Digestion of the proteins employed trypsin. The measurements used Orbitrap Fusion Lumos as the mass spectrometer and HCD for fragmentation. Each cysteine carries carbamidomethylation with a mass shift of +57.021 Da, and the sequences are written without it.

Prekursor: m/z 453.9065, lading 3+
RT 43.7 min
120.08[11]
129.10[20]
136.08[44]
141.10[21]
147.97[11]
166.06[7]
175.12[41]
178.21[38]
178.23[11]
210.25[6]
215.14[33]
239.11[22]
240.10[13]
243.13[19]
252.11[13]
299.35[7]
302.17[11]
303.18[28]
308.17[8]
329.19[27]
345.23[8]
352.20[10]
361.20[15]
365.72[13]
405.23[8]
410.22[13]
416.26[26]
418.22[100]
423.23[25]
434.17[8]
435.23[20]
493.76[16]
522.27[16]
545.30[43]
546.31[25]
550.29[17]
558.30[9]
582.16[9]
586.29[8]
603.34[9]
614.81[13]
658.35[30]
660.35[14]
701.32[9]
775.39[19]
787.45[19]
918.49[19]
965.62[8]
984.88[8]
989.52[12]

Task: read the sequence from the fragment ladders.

The neutral mass of the precursor (m/z 453.9065, 3+) is 1358.698 Da.

Here is the y series, read from the C-terminus and starting from water plus a proton (19.018):
y1 175.12: +156.10 = R
y2 303.18: +128.06 = Q
y3 416.26: +113.08 = L/I
y4 545.30: +129.04 = E
y? 787.45: +242.15 = a gap that fits K + N (order open)
y? 918.49: +131.04 = M
y? 989.52: +71.03 = A
From the final y ion to the full peptide (MH+): 370.18 = a stretch of undetermined residues

Partial sequence: (370.18 Da)AM(242.15 Da)ELQR. Each L may be isoleucine.

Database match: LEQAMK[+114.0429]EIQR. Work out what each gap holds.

370.18 Da is LEQ, whose residues add up to 370.185.
242.15 Da is K[+114.0429], whose residues add up to 242.138.
The peptide's calculated mass is 1358.698 Da.

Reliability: high, 99%
Annotated peaks:
| m/z | ion |
|---|---|
| 175.12 | y1 |
| 215.14 | a2 |
| 243.13 | b2 |
| 303.18 | y2 |
| 416.26 | y3 |
| 545.30 | y4 |
| 550.29 | y8-H2O++ |
| 614.81 | y9-H2O++ |
| 787.45 | y5 |
| 918.49 | y6 |
| 989.52 | y7 |